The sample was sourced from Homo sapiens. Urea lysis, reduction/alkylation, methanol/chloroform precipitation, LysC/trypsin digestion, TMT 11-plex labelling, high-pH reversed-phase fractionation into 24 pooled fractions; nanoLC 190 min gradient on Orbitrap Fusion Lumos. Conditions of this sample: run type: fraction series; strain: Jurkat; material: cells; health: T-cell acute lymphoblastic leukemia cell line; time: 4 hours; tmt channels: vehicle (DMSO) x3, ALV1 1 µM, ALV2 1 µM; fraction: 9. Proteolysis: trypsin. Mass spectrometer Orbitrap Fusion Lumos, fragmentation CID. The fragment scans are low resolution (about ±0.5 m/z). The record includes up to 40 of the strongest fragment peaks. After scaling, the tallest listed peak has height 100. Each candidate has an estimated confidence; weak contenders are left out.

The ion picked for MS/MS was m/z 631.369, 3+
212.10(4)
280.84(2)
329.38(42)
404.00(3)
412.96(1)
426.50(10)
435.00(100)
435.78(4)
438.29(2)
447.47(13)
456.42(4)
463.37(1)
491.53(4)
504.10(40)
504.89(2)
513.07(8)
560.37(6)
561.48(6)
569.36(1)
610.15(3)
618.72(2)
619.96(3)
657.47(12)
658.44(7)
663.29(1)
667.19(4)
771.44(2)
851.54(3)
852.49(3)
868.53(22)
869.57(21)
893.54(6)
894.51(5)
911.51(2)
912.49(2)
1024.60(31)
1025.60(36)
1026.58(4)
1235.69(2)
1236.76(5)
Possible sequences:
* (tmt)-LPEPSASLPNPPSK(tmt)	99%
PTMs: a TMT 6/10/11-plex tag on the N-terminus and a TMT 6/10/11-plex tag on K14; Formula: C80[13C]8H144N18[15N]2O25; Monoisotopic mass: 1891.0821 Da; Matched intensity: 71%; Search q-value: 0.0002; Protein: Ribonuclease H2 subunit B (RNASEH2B, Q5TBB1); Protein positions: 234-247; Species: Homo sapiens; Order taken from the database: L1-E3, P4-S7, S13-K14
What each peak is: 435.00 -> y6^2 | 329.38 -> y4^2 | 504.10 -> b8-H2O^2 | 1024.60 -> b8 | 868.53 -> y6 | 447.47 -> b7-H2O^2 | 657.47 -> y4 | 513.07 -> b8^2 | 893.54 -> b7-H2O | 560.37 -> y3 | 456.42 -> b7^2 | 491.53 -> y7^2 | 667.19 -> b11^2 | 851.54 -> y6-NH3 | 911.51 -> b7 | 1235.69 -> b10 | 771.44 -> y5 | 912.49 -> b7+i | 569.36 -> b3 | 463.37 -> y2